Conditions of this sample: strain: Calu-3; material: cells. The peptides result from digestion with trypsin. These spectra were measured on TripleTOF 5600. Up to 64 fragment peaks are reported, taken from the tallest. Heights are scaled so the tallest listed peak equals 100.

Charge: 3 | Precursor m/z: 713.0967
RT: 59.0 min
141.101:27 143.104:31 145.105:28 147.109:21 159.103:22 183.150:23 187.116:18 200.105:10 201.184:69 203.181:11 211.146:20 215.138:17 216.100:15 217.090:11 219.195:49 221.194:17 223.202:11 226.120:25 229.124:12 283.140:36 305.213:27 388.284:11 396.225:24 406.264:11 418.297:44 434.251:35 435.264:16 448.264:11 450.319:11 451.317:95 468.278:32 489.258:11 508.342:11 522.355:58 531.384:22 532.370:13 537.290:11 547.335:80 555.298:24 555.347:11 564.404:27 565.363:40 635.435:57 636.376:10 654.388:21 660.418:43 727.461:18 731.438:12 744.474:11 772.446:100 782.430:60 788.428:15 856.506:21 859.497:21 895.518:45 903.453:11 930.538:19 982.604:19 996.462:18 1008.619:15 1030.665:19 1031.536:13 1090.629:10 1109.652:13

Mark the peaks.
451.317,y1 +K(itraq8)
564.404,y2 +L
727.461,y3 +Y
856.506,y4 +E
434.251,b1 +(itraq8)-E
547.335,b2 +L
772.446,b4 +PQ
406.264,a1
305.213,tag ion

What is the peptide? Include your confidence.
(itraq8)-ELPQPLLSVEYLK(itraq8) - 99%